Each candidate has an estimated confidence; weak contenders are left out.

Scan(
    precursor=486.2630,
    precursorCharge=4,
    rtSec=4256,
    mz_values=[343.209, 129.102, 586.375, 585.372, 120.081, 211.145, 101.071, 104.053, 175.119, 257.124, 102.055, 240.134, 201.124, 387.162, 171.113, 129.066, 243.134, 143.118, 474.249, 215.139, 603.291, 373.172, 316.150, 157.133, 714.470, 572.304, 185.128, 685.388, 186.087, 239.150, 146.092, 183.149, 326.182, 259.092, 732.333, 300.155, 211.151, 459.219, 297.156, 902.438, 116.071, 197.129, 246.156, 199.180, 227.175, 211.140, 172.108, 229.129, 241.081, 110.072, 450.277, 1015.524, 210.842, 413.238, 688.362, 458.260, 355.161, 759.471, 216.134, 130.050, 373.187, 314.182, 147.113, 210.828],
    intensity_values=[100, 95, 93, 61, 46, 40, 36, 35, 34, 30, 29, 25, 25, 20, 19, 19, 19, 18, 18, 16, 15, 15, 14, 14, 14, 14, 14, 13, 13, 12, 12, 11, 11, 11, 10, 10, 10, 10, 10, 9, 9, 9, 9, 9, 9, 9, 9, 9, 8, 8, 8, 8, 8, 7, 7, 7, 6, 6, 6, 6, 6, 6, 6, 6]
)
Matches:
1. SKQDLLLEIGLEEMPAR (almost certain, 99%)
Mods: none | Formula: C84H144N22O28S | Precursor mass error: -0.6 ppm | Backbone bonds with an ion: 12 of 16 | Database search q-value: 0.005 | Protein match: Glycine--tRNA ligase beta subunit (glyS, P54381) | Position in protein: 2-18 | Order not fixed by the main ion series: S1-K2, Q3-D4, L7-E8, G10-L11
Marked peaks: {"343.209": "y3", "101.071": "Imm-Q", "104.053": "Imm-M", "175.119": "y1", "102.055": "Imm-E", "474.249": "y4", "603.291": "y5", "572.304": "b5", "685.388": "b6", "326.182": "b3-H2O", "732.333": "y6", "300.155": "int(EIG)", "459.219": "b4", "902.438": "y8", "246.156": "y2", "172.108": "y3^2", "229.129": "y2-NH3", "1015.524": "y9", "413.238": "int(LEIG)", "216.134": "b2"}

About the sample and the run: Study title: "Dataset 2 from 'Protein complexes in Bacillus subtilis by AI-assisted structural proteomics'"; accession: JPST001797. The specimen is from Bacillus subtilis subsp. subtilis str. 168. Whole-cell crosslinking mass spectrometry maps protein-protein interactions in Bacillus subtilis. Cells were crosslinked in suspension with the cleavable crosslinker DSSO, lysed, and this dataset covers the cell debris (insoluble) proteome, digested, enriched and fractionated by strong cation exchange and peptide size exclusion chromatography. Interactions were used to validate AlphaFold-Multimer structural models. Proteins were cut into peptides with trypsin. Data were collected on Q Exactive HF.